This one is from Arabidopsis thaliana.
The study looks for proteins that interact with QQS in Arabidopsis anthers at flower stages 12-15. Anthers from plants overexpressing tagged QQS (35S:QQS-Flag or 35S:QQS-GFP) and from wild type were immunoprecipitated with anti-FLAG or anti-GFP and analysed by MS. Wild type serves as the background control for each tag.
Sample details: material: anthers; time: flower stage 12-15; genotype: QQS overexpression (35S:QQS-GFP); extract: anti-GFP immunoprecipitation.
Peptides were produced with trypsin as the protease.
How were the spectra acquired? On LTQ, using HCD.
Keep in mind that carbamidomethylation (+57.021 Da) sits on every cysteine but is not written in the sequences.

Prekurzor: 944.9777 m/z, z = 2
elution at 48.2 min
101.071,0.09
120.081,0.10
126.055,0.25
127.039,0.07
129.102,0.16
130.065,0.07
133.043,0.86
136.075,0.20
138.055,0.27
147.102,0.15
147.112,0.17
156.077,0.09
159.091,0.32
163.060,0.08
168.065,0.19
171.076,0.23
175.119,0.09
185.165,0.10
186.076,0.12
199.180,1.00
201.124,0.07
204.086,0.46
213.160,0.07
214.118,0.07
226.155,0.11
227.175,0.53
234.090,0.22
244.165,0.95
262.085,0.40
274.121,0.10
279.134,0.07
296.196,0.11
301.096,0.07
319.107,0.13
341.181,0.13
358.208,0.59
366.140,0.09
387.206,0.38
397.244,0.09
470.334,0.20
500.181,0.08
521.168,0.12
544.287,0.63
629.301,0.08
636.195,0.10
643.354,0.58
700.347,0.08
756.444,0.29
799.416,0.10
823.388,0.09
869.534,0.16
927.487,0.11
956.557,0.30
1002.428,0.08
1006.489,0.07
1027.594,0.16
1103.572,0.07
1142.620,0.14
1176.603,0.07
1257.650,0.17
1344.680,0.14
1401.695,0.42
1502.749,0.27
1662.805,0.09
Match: LICTGSDDASLIVWNPK
Confidence in the match: near certain
Alternatives: none in contention
Modifications: only the fixed ones | Precursor mass error: +0.4 ppm | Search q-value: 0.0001 | Observed mass: 1887.941 Da | Residues the ladder does not order: none
Fragment matches:
y1 147.112
y2 244.165
y3 358.208
y4 544.287
y5 643.354
y6 756.444
y7 869.534
y8 956.557
y9 1027.594
y10 1142.620
y11 1257.650
y12 1344.680
y13 1401.695
y14 1502.749
b2 227.175
b3 387.206
y1-H2O 129.102
y2-H2O 226.155
y3-NH3 341.181
y15-NH3²⁺ 823.388
b10-H2O 1002.428
a2 199.180
IV-CO internal 185.165
SL internal 201.124
IV internal 213.160
CT-CO internal 234.090
CT internal 262.085
IC internal 274.121
CTG-H2O internal 301.096
CTG internal 319.107
imm C(cam) 133.043
imm W 159.091